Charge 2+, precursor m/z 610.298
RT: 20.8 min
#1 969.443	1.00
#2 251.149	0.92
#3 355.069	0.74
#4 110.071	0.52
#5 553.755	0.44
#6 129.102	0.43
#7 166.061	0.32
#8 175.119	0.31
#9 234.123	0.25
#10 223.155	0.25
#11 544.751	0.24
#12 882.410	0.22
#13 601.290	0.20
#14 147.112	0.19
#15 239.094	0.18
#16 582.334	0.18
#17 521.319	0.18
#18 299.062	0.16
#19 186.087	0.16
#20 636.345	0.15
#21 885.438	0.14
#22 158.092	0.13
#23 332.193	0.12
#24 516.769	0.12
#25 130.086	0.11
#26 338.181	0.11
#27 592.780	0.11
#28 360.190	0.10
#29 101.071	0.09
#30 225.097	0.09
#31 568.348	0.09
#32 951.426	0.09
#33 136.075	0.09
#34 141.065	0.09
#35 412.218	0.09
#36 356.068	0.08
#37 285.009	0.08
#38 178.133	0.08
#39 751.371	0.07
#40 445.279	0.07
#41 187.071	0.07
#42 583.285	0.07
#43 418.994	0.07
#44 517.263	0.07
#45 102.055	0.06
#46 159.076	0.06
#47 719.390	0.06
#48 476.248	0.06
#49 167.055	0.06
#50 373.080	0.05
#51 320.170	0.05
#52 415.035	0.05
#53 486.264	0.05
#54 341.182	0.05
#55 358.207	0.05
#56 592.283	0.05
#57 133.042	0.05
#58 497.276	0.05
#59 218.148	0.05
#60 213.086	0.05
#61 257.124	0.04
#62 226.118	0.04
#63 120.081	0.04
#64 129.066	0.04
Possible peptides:
1. LHSMDDAFKR [confident, 99%]
Formula: C52H82N16O16S; Theoretical neutral mass: 1218.5815 Da; Intensity explained: 50%; Protein: Leucine-rich repeat and coiled-coil domain-containing protein 1 (LRRCC1, Q9C099); Location: 953-962; Species: Homo sapiens; Neutral mass: 1218.581 Da
Fragment matches:
mz,ion
175.12,y1+
521.32,y4+
636.35,y5+
751.37,y6+
882.41,y7+
969.44,y8+
553.76,y9++
251.15,b2+
338.18,b3+
158.09,y1-NH3+
951.43,y8-H2O+
544.75,y9-H2O++
320.17,b3-H2O+
223.16,a2+
601.29,precursor-H2O++
159.08,DA-CO internal
187.07,DA internal
225.10,HS internal
110.07,immonium H
120.08,immonium F

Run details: The sample was taken from Homo sapiens. Conditions of this sample: material: ejaculated spermatozoa. Proteins were cut into peptides with trypsin. Which fragmentation method? HCD.